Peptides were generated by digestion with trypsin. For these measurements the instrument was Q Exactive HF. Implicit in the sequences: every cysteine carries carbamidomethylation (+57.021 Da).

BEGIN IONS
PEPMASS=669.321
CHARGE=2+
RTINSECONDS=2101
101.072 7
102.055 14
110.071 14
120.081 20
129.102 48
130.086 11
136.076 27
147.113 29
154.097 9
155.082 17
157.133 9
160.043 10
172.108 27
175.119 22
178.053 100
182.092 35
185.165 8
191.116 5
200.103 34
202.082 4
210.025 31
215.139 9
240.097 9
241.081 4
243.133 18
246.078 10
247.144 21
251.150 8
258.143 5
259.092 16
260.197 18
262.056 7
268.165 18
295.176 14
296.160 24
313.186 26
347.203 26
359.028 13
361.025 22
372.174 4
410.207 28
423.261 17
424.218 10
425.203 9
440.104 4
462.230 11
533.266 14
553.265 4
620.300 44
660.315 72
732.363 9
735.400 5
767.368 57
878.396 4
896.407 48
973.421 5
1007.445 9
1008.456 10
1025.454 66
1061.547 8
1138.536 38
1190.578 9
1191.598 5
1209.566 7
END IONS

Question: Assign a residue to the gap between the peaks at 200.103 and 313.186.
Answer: For a gap of 113.083, the match is leucine or isoleucine (L/I), with residue mass 113.084.

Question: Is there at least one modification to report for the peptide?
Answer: Negative.

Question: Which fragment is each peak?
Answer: 175.119 y1 +R, 347.203 y3 +AT, 462.230 y4 +D, 533.266 y5 +A, 620.300 y6 +S, 767.368 y7 +F, 896.407 y8 +E, 1025.454 y9 +E, 1138.536 y10 +I, 1209.566 y11 +A, 200.103 b2 +QA, 313.186 b3 +I, 878.396 y8-H2O, 1007.445 y9-H2O, 182.092 b2-H2O, 295.176 b3-H2O, 296.160 b3-NH3, 424.218 b4-H2O, 425.203 b4-NH3, 553.265 b5-H2O, 973.421 b9-H2O, 101.072 a1, 172.108 a2, 660.315 parent-H2O 2+, 215.139 internal-IE-CO, 241.081 internal-EE-H2O, 243.133 internal-IE, 259.092 internal-EE, 372.174 internal-IEE, 102.055 immonium E, 120.081 immonium F, 1008.456 y9-H2O iso1

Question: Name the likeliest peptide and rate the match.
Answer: QAIEEFSADATR
Estimated probability: 0.99

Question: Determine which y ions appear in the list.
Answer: y1, y3, y4, y5, y6, y7, y8, y9, y10 and y11.

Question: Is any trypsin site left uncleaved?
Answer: No.